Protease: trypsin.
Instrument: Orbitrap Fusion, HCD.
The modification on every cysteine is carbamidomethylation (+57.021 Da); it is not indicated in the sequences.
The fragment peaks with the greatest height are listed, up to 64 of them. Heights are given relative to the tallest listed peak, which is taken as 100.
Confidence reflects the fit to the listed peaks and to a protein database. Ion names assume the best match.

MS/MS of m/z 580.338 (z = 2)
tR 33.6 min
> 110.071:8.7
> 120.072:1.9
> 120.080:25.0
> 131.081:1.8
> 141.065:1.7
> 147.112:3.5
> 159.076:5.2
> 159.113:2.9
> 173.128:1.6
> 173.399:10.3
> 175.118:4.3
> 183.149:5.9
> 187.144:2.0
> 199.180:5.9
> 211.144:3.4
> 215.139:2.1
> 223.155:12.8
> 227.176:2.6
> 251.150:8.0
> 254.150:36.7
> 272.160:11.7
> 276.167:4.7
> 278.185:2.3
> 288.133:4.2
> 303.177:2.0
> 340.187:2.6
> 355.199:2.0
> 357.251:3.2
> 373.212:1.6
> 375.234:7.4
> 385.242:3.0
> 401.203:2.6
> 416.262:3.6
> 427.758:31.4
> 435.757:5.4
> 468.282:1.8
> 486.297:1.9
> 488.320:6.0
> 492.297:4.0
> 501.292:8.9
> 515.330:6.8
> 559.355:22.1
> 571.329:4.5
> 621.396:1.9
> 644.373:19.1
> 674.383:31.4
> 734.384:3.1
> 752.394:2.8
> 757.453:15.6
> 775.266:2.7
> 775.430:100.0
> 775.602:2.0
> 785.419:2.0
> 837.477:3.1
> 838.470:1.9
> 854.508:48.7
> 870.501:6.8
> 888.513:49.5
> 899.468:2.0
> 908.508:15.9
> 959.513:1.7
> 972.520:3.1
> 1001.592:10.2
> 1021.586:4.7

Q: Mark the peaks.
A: a2 (131.08), b2-H2O (141.07), b2 (159.08), y1 (175.12), int TL-CO (187.14), int LL-CO (199.18), int TL (215.14), int LL (227.18), b3-H2O (254.15), b3 (272.16), y2 (276.17), a4 (357.25), y3 (375.23), b4 (385.24), int LTDA (401.20), y8-H2O²⁺ (435.76), b5-H2O (468.28), b5 (486.30), y4 (488.32), y9-H2O²⁺ (492.30), y5 (559.36), precursor-H2O²⁺ (571.33), y6 (674.38), y7 (775.43), y8-H2O (870.50), y8 (888.51), y9 (1001.59)

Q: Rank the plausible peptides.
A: GTLLTDALVTR 99%
Probable co-eluting peptide: HIATDLTFIK (2+, m/z 579.83): y1 (147.11), b2 (251.15), y5 (621.40), b7 (752.39), y8 (908.51), y9 (1021.59)